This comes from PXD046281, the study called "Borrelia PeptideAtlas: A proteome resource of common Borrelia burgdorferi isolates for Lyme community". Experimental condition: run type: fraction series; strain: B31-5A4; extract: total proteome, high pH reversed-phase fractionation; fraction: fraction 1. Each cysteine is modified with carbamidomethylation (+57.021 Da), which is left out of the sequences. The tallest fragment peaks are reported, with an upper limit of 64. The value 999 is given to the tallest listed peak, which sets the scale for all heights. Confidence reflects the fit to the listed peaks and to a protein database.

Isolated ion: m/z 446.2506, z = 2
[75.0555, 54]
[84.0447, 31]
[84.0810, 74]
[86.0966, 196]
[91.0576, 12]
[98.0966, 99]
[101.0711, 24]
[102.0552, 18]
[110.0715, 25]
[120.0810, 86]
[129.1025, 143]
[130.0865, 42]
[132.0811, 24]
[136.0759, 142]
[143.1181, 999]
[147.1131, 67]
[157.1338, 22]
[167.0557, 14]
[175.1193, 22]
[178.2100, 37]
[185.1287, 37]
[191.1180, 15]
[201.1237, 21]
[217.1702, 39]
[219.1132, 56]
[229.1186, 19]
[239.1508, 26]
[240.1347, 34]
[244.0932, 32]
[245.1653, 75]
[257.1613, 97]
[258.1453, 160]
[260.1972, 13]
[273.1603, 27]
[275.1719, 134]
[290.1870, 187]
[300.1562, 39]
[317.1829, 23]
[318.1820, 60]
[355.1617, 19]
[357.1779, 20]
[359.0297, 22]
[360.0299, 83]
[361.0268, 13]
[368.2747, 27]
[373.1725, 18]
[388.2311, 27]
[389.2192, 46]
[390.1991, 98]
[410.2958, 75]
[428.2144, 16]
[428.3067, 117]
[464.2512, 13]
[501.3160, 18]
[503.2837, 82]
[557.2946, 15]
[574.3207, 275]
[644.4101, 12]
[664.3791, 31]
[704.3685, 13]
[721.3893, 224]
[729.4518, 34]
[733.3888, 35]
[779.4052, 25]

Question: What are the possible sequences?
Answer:
1. FGIAIN[Deamidated]QK - high

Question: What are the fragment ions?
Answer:
| m/z | ion |
|---|---|
| 147.1131 | y1 |
| 275.1719 | y2 |
| 390.1991 | y3 |
| 503.2837 | y4 |
| 574.3207 | y5 |
| 318.1820 | b3 |
| 389.2192 | b4 |
| 129.1025 | y1-H2O |
| 130.0865 | y1-NH3 |
| 257.1613 | y2-H2O |
| 258.1453 | y2-NH3 |
| 373.1725 | y3-NH3 |
| 557.2946 | y5-NH3 |
| 290.1870 | a3 |
| 300.1562 | internal-AIN[Deamidated] |
| 357.1779 | internal-IN[Deamidated]Q |
| 428.2144 | internal-AIN[Deamidated]Q |
| 84.0447 | immonium Q-NH3 |
| 84.0810 | immonium K-NH3 |
| 86.0966 | immonium L/I |
| 101.0711 | immonium Q |
| 120.0810 | immonium F |

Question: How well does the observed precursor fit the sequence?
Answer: Since the calculated m/z is 446.2504, the error works out to +0.5 ppm.

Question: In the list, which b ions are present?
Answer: b3 and b4.

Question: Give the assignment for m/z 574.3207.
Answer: The signal at m/z 574.3207 is annotated y5: the last 5 residues (AINQK), charge 1+.